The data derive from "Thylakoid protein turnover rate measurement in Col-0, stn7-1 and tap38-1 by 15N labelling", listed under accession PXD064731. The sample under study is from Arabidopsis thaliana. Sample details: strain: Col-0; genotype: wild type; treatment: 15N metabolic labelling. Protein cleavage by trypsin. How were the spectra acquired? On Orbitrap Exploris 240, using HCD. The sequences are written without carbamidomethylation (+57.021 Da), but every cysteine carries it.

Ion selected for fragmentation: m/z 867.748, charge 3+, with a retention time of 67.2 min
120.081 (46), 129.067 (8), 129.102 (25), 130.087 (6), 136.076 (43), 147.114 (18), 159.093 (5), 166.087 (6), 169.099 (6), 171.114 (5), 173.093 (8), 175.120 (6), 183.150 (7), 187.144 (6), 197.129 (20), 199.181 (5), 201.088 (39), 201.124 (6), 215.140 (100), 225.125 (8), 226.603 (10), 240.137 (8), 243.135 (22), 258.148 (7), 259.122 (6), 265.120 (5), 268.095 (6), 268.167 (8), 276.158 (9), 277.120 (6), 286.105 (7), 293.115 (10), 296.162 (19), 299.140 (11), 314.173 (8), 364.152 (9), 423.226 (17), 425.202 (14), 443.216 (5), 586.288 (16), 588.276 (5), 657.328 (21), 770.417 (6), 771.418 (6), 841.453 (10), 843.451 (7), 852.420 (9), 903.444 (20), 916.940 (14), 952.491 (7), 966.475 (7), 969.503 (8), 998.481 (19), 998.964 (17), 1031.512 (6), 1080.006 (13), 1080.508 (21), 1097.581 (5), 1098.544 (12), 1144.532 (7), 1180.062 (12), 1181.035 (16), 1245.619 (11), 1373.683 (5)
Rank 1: EIAEYYESDQKFEQAIAYFEK
Confidence in the match: near certain, 99%
PTMs: none | Calculated mass: 2600.1959 Da | Share of listed intensity explained: 74% | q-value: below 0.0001 | Measured neutral mass: 2600.222 Da
Peak annotations: 147.11 (y1); 276.16 (y2); 423.23 (y3); 586.29 (y4); 657.33 (y5); 770.42 (y6); 841.45 (y7); 969.50 (y8); 1098.54 (y9); 1245.62 (y10); 852.42 (y14++); 916.94 (y15++); 998.48 (y16++); 1080.01 (y17++); 1144.53 (y18++); 1180.06 (y19++); 243.14 (b2); 314.17 (b3); 443.22 (b4); 129.10 (y1-H2O); 130.09 (y1-NH3); 258.15 (y2-H2O); 952.49 (y8-NH3); 225.13 (b2-H2O); 296.16 (b3-H2O); 425.20 (b4-H2O); 588.28 (b5-H2O); 215.14 (a2); 173.09 (AE-CO internal); 201.09 (AE internal); 265.12 (EY-CO internal); 277.12 (FE internal); 293.12 (EY internal); 364.15 (AEY internal); 120.08 (Imm-F); 136.08 (Imm-Y); 771.42 (y6 M+1); 1080.51 (y17++ M+1)